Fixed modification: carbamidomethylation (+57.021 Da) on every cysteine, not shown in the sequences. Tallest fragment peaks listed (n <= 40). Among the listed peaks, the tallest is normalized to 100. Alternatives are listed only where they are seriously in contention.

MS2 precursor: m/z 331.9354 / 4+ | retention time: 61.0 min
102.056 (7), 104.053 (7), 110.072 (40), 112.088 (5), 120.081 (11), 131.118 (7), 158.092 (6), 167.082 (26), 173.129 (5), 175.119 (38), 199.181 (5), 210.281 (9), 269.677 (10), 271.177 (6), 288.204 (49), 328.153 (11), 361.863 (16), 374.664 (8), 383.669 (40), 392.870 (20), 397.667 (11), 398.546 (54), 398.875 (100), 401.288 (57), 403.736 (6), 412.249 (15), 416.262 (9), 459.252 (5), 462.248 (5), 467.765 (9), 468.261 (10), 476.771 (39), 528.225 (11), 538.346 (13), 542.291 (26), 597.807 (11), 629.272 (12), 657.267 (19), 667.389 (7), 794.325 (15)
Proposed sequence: LQMEREHLLR
Est. probability: 0.99
Modified residues: none
Mass error: +3.3 ppm
Share of listed intensity explained: 49%
Cleavages seen: 8 of 9
Protein: Guanylate-binding protein 6 (GBP6, Q6ZN66)
Species: Homo sapiens
Precursor neutral mass: 1323.712 Da
Peak annotations: {"imm(E)": 102.056, "imm(M)": 104.053, "imm(H)": 110.072, "imm(R-NH3)": 112.088, "y1-NH3": 158.092, "y1": 175.119, "y4²⁺": 269.677, "y2-NH3": 271.177, "y2": 288.204, "y8³⁺": 361.863, "y3": 401.288, "y6-NH3²⁺": 403.736, "y6²⁺": 412.249, "y7-H2O²⁺": 467.765, "y7-NH3²⁺": 468.261, "y7²⁺": 476.771, "y4": 538.346, "y8²⁺": 542.291, "y9-NH3²⁺": 597.807, "y5": 667.389}

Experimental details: Taxonomy: Homo sapiens. Sample conditions: material: stimulated saliva; extract: LysC and trypsin digest; method: nano-LC C18 reversed phase, Q Exactive HF, top12 DDA HCD. The protease used was trypsin. Fragmentation = HCD.